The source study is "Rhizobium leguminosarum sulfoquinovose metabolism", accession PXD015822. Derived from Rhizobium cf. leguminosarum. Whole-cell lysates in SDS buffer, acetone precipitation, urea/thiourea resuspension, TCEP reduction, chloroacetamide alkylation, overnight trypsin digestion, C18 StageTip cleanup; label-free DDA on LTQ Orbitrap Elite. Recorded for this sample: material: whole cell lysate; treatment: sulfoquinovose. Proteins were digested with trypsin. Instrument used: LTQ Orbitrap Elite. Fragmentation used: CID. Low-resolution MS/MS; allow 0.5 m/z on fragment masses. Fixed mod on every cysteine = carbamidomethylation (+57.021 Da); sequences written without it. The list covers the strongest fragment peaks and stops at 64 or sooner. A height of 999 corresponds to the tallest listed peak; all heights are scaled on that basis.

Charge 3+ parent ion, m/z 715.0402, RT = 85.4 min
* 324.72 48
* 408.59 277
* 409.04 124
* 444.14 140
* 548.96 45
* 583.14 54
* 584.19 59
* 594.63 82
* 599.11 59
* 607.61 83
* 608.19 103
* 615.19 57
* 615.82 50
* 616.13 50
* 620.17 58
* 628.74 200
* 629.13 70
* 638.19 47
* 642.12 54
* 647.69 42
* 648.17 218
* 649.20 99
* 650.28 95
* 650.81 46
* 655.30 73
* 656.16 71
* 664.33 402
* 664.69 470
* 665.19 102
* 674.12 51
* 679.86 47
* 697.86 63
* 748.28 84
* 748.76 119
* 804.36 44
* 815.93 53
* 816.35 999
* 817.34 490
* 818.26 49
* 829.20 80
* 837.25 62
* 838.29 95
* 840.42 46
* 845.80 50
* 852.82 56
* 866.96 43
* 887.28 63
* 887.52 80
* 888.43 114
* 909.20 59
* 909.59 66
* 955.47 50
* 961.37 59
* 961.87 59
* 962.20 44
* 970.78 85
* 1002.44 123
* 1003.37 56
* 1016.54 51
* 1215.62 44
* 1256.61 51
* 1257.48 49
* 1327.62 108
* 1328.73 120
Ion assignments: 648.17 (y_6); 324.72 (y_6^2); 816.35 (y_8 +PA); 408.59 (y_8^2); 887.52 (y_9 +A); 444.14 (y_9^2); 1002.44 (y_10 +D); 594.63 (y_11^2 +W); 840.42 (b_8); 955.47 (b_9 +D); 1256.61 (b_11 +WD); 628.74 (b_11^2); 1327.62 (b_12 +A); 664.69 (b_12^2); 748.76 (b_14^2 +PA); 970.78 (b_18^2); 655.30 (b_12-18^2); 649.20 (y_6 isotope); 817.34 (y_8 isotope); 1003.37 (y_10 isotope); 1257.48 (b_11 isotope)
ID: KIVELSGLDWDAPAPFAEGK
Confidence: good
Mods: none
Elemental formula: C99H151N23O30
Precursor error: -0.4 ppm
Bonds covered: 7 of 19
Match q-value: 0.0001
Order taken from the database: K1-L8, P13-A14, P15-E18, G19-K20